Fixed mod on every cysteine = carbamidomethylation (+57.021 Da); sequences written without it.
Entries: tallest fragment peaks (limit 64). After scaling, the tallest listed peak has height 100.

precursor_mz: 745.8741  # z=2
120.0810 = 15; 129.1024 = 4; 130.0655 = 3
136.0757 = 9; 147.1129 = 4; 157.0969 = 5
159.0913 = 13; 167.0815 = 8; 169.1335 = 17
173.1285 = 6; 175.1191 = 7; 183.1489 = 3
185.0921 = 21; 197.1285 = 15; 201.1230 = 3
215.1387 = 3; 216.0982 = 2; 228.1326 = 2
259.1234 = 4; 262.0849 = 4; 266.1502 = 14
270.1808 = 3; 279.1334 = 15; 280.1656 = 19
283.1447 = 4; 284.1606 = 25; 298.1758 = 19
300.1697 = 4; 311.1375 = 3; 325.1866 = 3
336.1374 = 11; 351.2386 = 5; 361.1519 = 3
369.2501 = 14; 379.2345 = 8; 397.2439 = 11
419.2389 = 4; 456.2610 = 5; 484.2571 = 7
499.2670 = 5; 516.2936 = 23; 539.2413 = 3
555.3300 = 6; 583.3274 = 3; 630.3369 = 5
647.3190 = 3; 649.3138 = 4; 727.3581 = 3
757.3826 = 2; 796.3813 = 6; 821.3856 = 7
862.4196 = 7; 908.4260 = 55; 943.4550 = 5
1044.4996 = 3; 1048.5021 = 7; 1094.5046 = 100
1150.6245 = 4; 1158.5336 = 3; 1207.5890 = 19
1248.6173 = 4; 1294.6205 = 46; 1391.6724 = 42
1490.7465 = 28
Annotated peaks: Imm-F at 120.0810 | Imm-Y at 136.0757 | internal PS-28 at 157.0969 | Imm-W at 159.0913 | internal PS-18 at 167.0815 | a2 at 169.1335 | internal SI-28 at 173.1285 | y1 at 175.1191 | internal PS at 185.0921 | b2 at 197.1285 | internal SI at 201.1230 | b3-18 at 266.1502 | internal PSI-18 at 280.1656 | b3 at 284.1606 | internal PSI at 298.1758 | internal IW at 300.1697 | a4 at 369.2501 | b4-18 at 379.2345 | b4 at 397.2439 | y3 at 419.2389 | internal PSIW at 484.2571 | y4-17 at 499.2670 | y4 at 516.2936 | y8-17(2+) at 539.2413 | a5 at 555.3300 | b5 at 583.3274 | y5 at 630.3369 | internal PSIWY at 647.3190 | y6-18 at 727.3581 | y7 at 908.4260 | y8 at 1094.5046 | y9 at 1207.5890 | y10 at 1294.6205 | y11 at 1391.6724 | precursor at 1490.7465
Sequence: VPSIWYS[Formyl]NPPFR
Match probability: 90%
Mods: formylation on S7; Error: -1.2 ppm; Share of listed intensity explained: 81%; Backbone bonds with an ion: 9 of 11; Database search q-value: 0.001; Order not shown by the fragments: Y6-S7, P10-F11

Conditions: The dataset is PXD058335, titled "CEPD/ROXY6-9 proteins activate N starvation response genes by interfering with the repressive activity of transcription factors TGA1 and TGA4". The sample derives from Arabidopsis thaliana. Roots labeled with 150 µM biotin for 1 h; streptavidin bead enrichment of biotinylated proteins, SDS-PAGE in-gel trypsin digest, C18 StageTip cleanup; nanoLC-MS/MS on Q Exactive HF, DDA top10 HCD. The sample: strain: Col-0; material: root; treatment: biotin 150 µM, 1 h; extract: streptavidin pull-down of biotinylated proteins. Protease: trypsin. Recorded on Q Exactive HF. The software merged each recognised isotope cluster into one peak at charge 1.